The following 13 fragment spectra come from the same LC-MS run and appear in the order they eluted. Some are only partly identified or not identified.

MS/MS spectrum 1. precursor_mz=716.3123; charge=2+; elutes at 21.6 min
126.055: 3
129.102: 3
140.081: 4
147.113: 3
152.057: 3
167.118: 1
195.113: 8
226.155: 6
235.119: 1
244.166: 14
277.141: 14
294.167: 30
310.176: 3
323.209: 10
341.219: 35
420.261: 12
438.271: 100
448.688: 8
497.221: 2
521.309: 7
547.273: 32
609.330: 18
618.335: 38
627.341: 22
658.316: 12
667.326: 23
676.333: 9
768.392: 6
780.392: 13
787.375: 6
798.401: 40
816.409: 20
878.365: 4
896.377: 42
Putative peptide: HRPSS(ph)PAT(ph)PPPK
Est. probability: 0.80
Could also be: HRPS(ph)SPAT(ph)PPPK, probability 0.20
Too few site-determining ions to place the modification firmly.
Source protein: Serine/arginine repetitive matrix protein 1 (Srrm1, Q52KI8)
Taxon: Mus musculus
Fragment annotation (best match):
* 147.11 = y1
* 244.17 = y2
* 341.22 = y3
* 438.27 = y4
* 787.38 = y7
* 294.17 = b2
* 129.10 = y1-H2O
* 226.16 = y2-H2O
* 323.21 = y3-H2O
* 420.26 = y4-H2O
* 521.31 = y5-H3PO4
* 277.14 = b2-NH3
* 547.27 = b5-H3PO4
* 896.38 = b8-H3PO4
* 448.69 = b8-H3PO4²⁺
* 497.22 = b9-H3PO4²⁺
* 667.33 = parent-H3PO4²⁺
* 167.12 = int. PP-CO
* 195.11 = int. PP

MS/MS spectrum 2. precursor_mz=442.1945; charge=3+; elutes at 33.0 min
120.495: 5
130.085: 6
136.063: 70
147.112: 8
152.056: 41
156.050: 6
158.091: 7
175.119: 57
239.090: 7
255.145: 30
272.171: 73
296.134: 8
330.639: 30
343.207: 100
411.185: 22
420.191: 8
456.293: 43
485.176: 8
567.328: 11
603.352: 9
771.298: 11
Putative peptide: ASHYS(ph)DQLAPR
Est. probability: 0.80
Could also be: AS(ph)HYSDQLAPR, probability 0.10; ASHY(ph)SDQLAPR, probability 0.05
Too few site-determining ions to place the modification firmly.
Source protein: Protein transport protein Sec16A (Sec16a, E9QAT4)
Taxon: Mus musculus
Fragment annotation (best match):
* 175.12 = y1
* 272.17 = y2
* 343.21 = y3
* 456.29 = y4
* 296.13 = b3
* 158.09 = y1-NH3
* 255.15 = y2-NH3
* 567.33 = y5-NH3
* 771.30 = b7-H3PO4

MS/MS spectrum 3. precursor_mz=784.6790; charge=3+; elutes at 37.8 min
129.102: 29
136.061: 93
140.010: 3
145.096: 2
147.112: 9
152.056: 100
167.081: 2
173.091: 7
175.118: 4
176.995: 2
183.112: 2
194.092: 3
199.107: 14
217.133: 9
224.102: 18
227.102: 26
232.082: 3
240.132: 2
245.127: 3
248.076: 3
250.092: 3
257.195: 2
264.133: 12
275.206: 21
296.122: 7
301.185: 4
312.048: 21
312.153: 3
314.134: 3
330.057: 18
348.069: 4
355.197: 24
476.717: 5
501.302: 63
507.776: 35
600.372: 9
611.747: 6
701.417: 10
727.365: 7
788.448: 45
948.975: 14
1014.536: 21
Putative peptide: ATS(ph)PPHLDGTS(ph)NPESTVPEKK
Est. probability: 0.60
Could also be: ATS(ph)PPHLDGT(ph)SNPESTVPEKK, probability 0.25
Too few site-determining ions to place the modification firmly.
Source protein: Protein PML (Pml, Q60953)
Taxon: Mus musculus
Fragment annotation (best match):
* 147.11 = y1
* 275.21 = y2
* 501.30 = y4
* 600.37 = y5
* 701.42 = y6
* 788.45 = y7
* 1014.54 = y9
* 507.78 = y9²⁺
* 173.09 = b2
* 129.10 = y1-H2O
* 257.20 = y2-H2O
* 145.10 = a2
* 296.12 = int. PES-H2O
* 314.13 = int. PES
* 355.20 = int. PEK

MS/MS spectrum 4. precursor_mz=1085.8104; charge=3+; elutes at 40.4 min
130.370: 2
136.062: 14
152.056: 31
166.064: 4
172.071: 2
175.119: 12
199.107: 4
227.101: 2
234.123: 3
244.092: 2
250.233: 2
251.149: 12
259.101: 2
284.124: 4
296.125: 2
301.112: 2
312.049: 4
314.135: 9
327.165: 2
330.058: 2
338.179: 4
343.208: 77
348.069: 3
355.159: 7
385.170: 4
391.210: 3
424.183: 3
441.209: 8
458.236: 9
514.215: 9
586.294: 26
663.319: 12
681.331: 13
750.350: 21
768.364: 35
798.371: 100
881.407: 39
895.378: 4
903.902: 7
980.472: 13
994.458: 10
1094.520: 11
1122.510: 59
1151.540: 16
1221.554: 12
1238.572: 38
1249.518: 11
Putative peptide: IHSANSASPEGAPTDAENGISGNVT(ph)PDQDPAR
Est. probability: 0.99
Molecular formula: C129H204N41O56P
Error: -0.6 ppm
Source protein: Protein Noxp20 (Fam114a1, Q9D281)
Taxon: Mus musculus
Fragment annotation:
* 175.12 = y1
* 343.21 = y3
* 458.24 = y4
* 586.29 = y5
* 798.37 = y7
* 1249.52 = y11
* 251.15 = b2
* 338.18 = b3
* 681.33 = b7
* 768.36 = b8
* 994.46 = b10
* 1122.51 = b12
* 903.90 = b19²⁺
* 441.21 = y4-NH3
* 881.41 = y8-H3PO4
* 980.47 = y9-H3PO4
* 1094.52 = y10-H3PO4
* 1151.54 = y11-H3PO4
* 1238.57 = y12-H3PO4
* 391.21 = b4-H2O
* 663.32 = b7-H2O
* 750.35 = b8-H2O
* 895.38 = b19-NH3²⁺
* 172.07 = int. NG
* 199.11 = int. PT
* 227.10 = int. PE
* 244.09 = int. EN
* 259.10 = int. SGN
* 284.12 = int. PEG
* 296.13 = int. SPE-H2O
* 301.11 = int. ENG
* 314.14 = int. SPE
* 327.17 = int. GAPT
* 355.16 = int. PEGA
* 385.17 = int. ASPE
* 514.22 = int. PTDAE

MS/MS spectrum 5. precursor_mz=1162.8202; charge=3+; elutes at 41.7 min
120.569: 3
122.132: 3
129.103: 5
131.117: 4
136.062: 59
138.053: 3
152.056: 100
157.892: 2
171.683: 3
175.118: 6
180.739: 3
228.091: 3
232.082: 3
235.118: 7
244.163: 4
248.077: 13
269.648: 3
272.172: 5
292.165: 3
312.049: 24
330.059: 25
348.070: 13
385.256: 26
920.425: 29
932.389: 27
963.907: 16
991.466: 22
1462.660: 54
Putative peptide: LQGPQGDSHQAC(cam)SQEPHS(ph)PSSAEAPYC(cam)DLPR
Est. probability: 0.55
Fragment annotation:
* 175.12 = y1
* 272.17 = y2
* 385.26 = y3
* 991.47 = y8
* 1462.66 = y13
* 932.39 = y16²⁺
* 920.43 = b9
* 963.91 = b18-H3PO4²⁺

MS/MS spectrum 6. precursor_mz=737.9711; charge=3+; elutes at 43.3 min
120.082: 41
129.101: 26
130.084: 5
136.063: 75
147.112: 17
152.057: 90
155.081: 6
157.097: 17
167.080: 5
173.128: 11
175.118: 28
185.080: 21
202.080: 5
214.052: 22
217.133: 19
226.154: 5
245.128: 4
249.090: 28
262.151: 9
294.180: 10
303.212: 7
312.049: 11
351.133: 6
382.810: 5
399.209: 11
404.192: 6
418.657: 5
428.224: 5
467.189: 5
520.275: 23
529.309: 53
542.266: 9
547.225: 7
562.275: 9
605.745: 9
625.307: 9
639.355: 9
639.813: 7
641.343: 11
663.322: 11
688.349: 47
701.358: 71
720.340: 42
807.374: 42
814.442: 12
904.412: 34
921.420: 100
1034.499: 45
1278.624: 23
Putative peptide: TM(ox)TTNS(ph)SDPFLNSGTYHSR
Est. probability: 0.25
Could also be: TM(ox)TT(ph)NSSDPFLNSGTYHSR, probability 0.25; TM(ox)TTNSS(ph)DPFLNSGTYHSR, probability 0.25; TM(ox)T(ph)TNSSDPFLNSGTYHSR, probability 0.20
Too few site-determining ions to place the modification firmly.
Source protein: Transcriptional coactivator YAP1 (Yap1, P46938)
Taxon: Mus musculus
Fragment annotation (best match):
* 175.12 = y1
* 262.15 = y2
* 399.21 = y3
* 562.28 = y4
* 663.32 = y5
* 720.34 = y6
* 807.37 = y7
* 404.19 = y7²⁺
* 921.42 = y8
* 1034.50 = y9
* 1278.62 = y11
* 639.81 = y11²⁺
* 249.09 = b2
* 245.13 = y2-NH3
* 547.23 = b5-H2O
* 120.08 = immonium F

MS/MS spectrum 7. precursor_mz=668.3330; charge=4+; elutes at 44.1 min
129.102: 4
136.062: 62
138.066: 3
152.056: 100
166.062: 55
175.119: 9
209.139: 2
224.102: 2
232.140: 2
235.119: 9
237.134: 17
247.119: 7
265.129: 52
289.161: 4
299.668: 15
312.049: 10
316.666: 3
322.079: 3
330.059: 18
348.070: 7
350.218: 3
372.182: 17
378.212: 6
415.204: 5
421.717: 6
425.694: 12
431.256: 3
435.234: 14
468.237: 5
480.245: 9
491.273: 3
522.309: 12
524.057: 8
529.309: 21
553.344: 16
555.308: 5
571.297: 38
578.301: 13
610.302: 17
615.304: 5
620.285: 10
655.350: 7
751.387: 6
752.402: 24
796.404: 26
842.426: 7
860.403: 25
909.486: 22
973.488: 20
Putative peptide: HPVGSHQVPGLHSSVVTTPGS(ph)PSLGR
Est. probability: 0.90
Molecular formula: C112H181N36O38P
Error: -1.7 ppm
Source protein: Tensin-1 (Tns1, E9Q0S6)
Taxon: Mus musculus
Fragment annotation:
* 175.12 = y1
* 232.14 = y2
* 529.31 = y5
* 425.69 = y8²⁺
* 610.30 = y18³⁺
* 235.12 = b2
* 615.30 = b6
* 372.18 = b7²⁺
* 842.43 = b8
* 421.72 = b8²⁺
* 299.67 = y6-H3PO4²⁺
* 655.35 = y7-H3PO4
* 752.40 = y8-H3PO4
* 751.39 = b15-H2O²⁺
* 322.08 = int. PGS(ph)

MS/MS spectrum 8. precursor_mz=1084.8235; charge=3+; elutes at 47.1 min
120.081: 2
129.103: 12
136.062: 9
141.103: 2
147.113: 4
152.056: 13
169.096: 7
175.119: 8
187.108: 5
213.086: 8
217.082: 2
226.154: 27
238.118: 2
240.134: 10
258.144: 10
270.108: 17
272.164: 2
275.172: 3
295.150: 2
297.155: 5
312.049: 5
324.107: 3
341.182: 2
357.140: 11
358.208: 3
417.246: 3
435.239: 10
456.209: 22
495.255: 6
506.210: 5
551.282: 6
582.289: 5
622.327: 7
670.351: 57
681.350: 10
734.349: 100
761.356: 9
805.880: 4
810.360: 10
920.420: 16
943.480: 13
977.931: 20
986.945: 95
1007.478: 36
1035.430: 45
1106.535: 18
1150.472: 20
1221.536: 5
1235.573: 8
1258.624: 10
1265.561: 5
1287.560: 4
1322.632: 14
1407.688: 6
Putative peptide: VSGPDPKPGSNC(cam)S(ph)PAQSALSEVSSVPTNGM(ox)AK
Est. probability: 0.60
Could also be: VSGPDPKPGSNC(cam)SPAQS(ph)ALSEVSSVPTNGM(ox)AK, probability 0.15; VSGPDPKPGS(ph)NC(cam)SPAQSALSEVSSVPTNGM(ox)AK, probability 0.10
Too few site-determining ions to place the modification firmly.
Source protein: Ubiquitin-like modifier-activating enzyme 1 (Uba1, Q02053)
Taxon: Mus musculus
Fragment annotation (best match):
* 147.11 = y1
* 734.35 = y7
* 1007.48 = y10
* 1106.54 = y11
* 1235.57 = y12
* 1322.63 = y13
* 187.11 = b2
* 341.18 = b4
* 456.21 = b5
* 681.35 = b7
* 129.10 = y1-H2O
* 358.21 = y4-CH4SO
* 670.35 = y7-CH4SO
* 943.48 = y10-CH4SO
* 1258.62 = y13-CH4SO
* 169.10 = b2-H2O
* 1265.56 = b13-H3PO4
* 270.11 = int. GPD
* 297.16 = int. PAQ
* 357.14 = int. SGPD

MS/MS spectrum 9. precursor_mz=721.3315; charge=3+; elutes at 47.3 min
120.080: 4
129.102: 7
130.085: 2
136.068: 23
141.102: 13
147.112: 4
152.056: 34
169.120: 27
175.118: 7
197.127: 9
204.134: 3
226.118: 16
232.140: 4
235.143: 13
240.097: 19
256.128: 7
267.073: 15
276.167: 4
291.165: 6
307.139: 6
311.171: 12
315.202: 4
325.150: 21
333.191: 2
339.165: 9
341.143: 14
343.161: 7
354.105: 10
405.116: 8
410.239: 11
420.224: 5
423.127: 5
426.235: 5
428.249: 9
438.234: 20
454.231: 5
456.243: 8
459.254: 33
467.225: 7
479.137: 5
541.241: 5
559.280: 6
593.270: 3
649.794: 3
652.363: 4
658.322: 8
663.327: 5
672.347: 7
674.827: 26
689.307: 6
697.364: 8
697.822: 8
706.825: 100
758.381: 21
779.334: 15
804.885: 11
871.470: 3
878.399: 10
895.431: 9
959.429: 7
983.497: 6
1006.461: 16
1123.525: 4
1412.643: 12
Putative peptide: S(ph)VSSIPVPQDIM(ox)DTHPASGK
Est. probability: 0.90
Could also be: SVS(ph)SIPVPQDIM(ox)DTHPASGK, probability 0.05
Too few site-determining ions to place the modification firmly.
Molecular formula: C88H145N24O35PS
Error: -1.7 ppm
Source protein: Autophagy-related protein 16-1 (Atg16l1, Q8C0J2)
Taxon: Mus musculus
Fragment annotation (best match):
* 147.11 = y1
* 204.13 = y2
* 291.17 = y3
* 459.25 = y5
* 697.36 = y7
* 959.43 = y9
* 1412.64 = y13
* 706.83 = y13²⁺
* 804.89 = y15²⁺
* 267.07 = b2
* 354.11 = b3
* 129.10 = y1-H2O
* 130.09 = y1-NH3
* 674.83 = y13-CH4SO²⁺
* 697.82 = y13-H2O²⁺
* 256.13 = b3-H3PO4
* 343.16 = b4-H3PO4
* 423.13 = b4-H2O
* 456.24 = b5-H3PO4
* 652.36 = b7-H3PO4
* 341.14 = int. PQD
* 454.23 = int. PQDI

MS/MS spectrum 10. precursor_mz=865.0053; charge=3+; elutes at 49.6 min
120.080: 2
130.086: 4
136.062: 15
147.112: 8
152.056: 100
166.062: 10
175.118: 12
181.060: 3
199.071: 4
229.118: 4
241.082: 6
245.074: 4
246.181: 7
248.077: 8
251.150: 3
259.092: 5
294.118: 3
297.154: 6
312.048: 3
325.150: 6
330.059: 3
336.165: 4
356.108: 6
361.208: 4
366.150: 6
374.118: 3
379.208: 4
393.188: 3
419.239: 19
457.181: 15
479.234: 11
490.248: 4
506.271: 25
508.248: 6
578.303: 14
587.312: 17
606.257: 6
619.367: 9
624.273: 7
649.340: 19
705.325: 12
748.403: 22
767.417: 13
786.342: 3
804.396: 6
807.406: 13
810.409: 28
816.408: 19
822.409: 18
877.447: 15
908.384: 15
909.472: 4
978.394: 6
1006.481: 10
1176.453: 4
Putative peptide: HSS(ph)YPAGTEEDEGM(ox)EEELSPFR
Est. probability: 0.40
Could also be: HS(ph)SYPAGTEEDEGM(ox)EEELSPFR, probability 0.35; HSSYPAGT(ph)EEDEGM(ox)EEELSPFR, probability 0.10
Too few site-determining ions to place the modification firmly.
Source protein: Bcl2-associated agonist of cell death (Bad, Q61337)
Taxon: Mus musculus
Fragment annotation (best match):
* 175.12 = y1
* 419.24 = y3
* 506.27 = y4
* 748.40 = y6
* 877.45 = y7
* 1006.48 = y8
* 1176.45 = y20-NH3²⁺
* 294.12 = b3-H3PO4
* 457.18 = b4-H3PO4
* 356.11 = int. EED-H2O
* 374.12 = int. EED
* 120.08 = immonium F

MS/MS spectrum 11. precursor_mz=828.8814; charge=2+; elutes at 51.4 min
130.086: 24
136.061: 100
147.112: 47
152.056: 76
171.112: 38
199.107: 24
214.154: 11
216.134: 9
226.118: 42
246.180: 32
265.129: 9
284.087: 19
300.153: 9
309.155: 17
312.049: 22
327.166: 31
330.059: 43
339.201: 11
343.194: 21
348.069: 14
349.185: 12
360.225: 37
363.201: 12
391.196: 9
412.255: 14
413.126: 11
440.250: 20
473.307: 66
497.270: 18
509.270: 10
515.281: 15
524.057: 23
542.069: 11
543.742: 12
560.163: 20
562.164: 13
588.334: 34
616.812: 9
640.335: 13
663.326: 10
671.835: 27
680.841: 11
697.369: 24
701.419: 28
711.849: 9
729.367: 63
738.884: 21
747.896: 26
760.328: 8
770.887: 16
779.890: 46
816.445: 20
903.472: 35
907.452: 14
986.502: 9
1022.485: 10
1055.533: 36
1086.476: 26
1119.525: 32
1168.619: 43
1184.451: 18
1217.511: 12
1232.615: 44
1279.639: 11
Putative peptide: TPQIS(ph)M(ox)SDIDLNVK
Est. probability: 0.99
Molecular formula: C66H114N17O28PS
Error: +0.3 ppm
Source protein: AHNAK nucleoprotein (Ahnak, E9Q616)
Taxon: Mus musculus
Fragment annotation:
* 147.11 = y1
* 246.18 = y2
* 360.23 = y3
* 473.31 = y4
* 588.33 = y5
* 701.42 = y6
* 816.45 = y7
* 903.47 = y8
* 1217.51 = y10
* 199.11 = b2
* 327.17 = b3
* 440.25 = b4
* 1184.45 = b10
* 130.09 = y1-NH3
* 343.19 = y3-NH3
* 1119.53 = y10-H3PO4
* 1232.62 = y11-H3PO4
* 616.81 = y11-H3PO4²⁺
* 680.84 = y12-H3PO4²⁺
* 729.37 = y13-H3PO4²⁺
* 309.16 = b3-H2O
* 509.27 = b5-H3PO4
* 1086.48 = b10-H3PO4
* 171.11 = a2
* 412.26 = a4
* 779.89 = parent-H3PO4²⁺
* 226.12 = int. PQ
* 339.20 = int. PQI

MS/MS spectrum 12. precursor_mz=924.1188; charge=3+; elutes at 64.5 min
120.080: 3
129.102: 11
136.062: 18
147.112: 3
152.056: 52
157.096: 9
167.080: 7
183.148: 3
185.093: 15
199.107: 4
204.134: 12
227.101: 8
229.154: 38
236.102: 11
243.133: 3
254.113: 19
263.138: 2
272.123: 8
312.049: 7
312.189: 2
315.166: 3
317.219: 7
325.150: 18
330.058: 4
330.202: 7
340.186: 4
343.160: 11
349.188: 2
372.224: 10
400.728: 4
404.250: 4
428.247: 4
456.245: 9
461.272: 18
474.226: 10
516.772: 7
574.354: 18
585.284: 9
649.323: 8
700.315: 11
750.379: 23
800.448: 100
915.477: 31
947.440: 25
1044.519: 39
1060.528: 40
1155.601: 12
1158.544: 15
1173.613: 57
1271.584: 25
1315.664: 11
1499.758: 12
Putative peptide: KYDLES(ph)ASAILPSSALEDPELGSLGK
Est. probability: 0.55
Could also be: KYDLESAS(ph)AILPSSALEDPELGSLGK, probability 0.45
Too few site-determining ions to place the modification firmly.
Source protein: Rab11 family-interacting protein 5 (Rab11fip5, Q8R361)
Taxon: Mus musculus
Fragment annotation (best match):
* 147.11 = y1
* 204.13 = y2
* 317.22 = y3
* 404.25 = y4
* 461.27 = y5
* 574.35 = y6
* 800.45 = y8
* 400.73 = y8²⁺
* 915.48 = y9
* 1044.52 = y10
* 1315.66 = y13
* 1499.76 = y15
* 750.38 = y15²⁺
* 649.32 = b5
* 1271.58 = b11
* 129.10 = y1-H2O
* 947.44 = b9-H3PO4
* 474.23 = b9-H3PO4²⁺
* 1060.53 = b10-H3PO4
* 1173.61 = b11-H3PO4
* 157.10 = int. PS-CO
* 167.08 = int. PS-H2O
* 185.09 = int. PS
* 199.11 = int. PE-CO
* 227.10 = int. PE
* 243.13 = int. LE
* 254.11 = int. PSS-H2O
* 272.12 = int. PSS
* 315.17 = int. GSLG
* 340.19 = int. PEL
* 343.16 = int. PSSA
* 456.25 = int. PSSAL
* 585.28 = int. PSSALE

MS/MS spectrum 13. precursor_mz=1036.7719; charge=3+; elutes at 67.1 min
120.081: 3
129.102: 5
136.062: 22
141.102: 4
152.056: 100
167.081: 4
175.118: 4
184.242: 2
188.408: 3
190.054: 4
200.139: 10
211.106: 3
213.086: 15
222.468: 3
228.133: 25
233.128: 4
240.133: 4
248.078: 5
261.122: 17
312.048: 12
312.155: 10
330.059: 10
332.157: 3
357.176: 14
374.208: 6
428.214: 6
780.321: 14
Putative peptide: NLEAPYIPDVSS(ph)PSDTSNFDVDDDM(ox)LR
Est. probability: 0.25
Could also be: NLEAPYIPDVSSPSDTS(ph)NFDVDDDM(ox)LR, probability 0.10; NLEAPYIPDVS(ph)SPSDTSNFDVDDDM(ox)LR, probability 0.05; NLEAPYIPDVSSPS(ph)DTSNFDVDDDM(ox)LR, probability 0.05
Too few site-determining ions to place the modification firmly.
Fragment annotation (best match):
* 175.12 = y1
* 780.32 = y6
* 228.13 = b2
* 357.18 = b3
* 428.21 = b4
* 211.11 = b2-NH3
* 200.14 = a2
* 312.16 = int. PDV
* 374.21 = int. PYI
* 120.08 = immonium F

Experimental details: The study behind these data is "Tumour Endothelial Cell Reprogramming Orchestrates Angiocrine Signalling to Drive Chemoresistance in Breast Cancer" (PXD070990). The sample was sourced from Mus musculus. Experimental condition: strain: MMTV-PyMT tumour-derived cancer cells; material: cultured tumour epithelial cells; time: 2 days; extract: phosphopeptides (TiO2 enrichment). Proteolysis was carried out with trypsin. Instrument for these spectra: Q Exactive.